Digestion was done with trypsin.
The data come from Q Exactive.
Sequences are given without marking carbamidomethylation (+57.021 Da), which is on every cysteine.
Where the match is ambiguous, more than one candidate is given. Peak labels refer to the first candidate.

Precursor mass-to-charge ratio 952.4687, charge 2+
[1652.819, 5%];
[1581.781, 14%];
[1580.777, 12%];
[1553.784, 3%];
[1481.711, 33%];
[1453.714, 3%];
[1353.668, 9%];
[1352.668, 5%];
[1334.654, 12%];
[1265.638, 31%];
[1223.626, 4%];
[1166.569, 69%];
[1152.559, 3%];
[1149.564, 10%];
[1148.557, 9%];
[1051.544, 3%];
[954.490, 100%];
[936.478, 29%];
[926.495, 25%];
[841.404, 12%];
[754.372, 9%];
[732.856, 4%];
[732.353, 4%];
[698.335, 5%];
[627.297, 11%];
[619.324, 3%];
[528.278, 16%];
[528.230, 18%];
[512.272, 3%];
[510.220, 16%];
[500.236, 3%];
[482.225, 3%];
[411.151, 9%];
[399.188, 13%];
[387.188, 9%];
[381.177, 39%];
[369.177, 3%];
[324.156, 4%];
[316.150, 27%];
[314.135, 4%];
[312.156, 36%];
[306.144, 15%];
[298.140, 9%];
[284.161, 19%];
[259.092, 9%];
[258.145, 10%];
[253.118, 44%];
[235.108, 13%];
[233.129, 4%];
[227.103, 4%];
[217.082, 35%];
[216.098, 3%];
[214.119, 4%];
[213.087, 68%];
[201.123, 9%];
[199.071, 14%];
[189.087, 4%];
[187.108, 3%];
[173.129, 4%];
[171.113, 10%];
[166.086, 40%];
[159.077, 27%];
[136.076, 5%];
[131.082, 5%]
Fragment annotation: 954.490: b8, 1166.569: b10, 213.087: internal PD, 253.118: y2, 166.086: y1, 312.156: internal PDV, 217.082: internal ES, 1481.711: b13, 1265.638: b11, 936.478: b8-H2O, 316.150: internal VSE, 159.077: internal AS, 926.495: a8, 528.230: internal PDVSE, 528.278: b4, 306.144: y3-H2O, 1581.781: b14 isotope, 199.071: internal ES-H2O, 235.108: y2-H2O, 399.188: internal PDVS, 1580.777: b14, 1334.654: b12-H2O, 841.404: b7, 627.297: internal PDVSEV, 171.113: internal VA, 258.145: internal VAS, 1149.564: b10-H2O isotope, 298.140: internal VSE-H2O, 201.123: internal SL, 387.188: internal SEVA, 754.372: b6, 1148.557: b10-H2O, 259.092: b2, 131.082: internal AS-CO, 1352.668: b12, 324.156: y3, 732.856: b13-H2O++ isotope, 173.129: internal SL-CO, 314.135: internal PES, 732.353: b13-H2O++, 227.103: internal PE, 189.087: internal ES-CO, 1453.714: a13, 1051.544: b9, 187.108: internal VS
Proposed sequence: EELRPESLPDVSEVASF 0.99
Mods: none
Calculated monoisotopic mass: 1902.9211 Da
Error: +0.9 ppm
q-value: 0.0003
Observed mass: 1902.923 Da
Termini: one end was not made by the enzyme
Order not shown by the fragments: L3-R4, P5-E6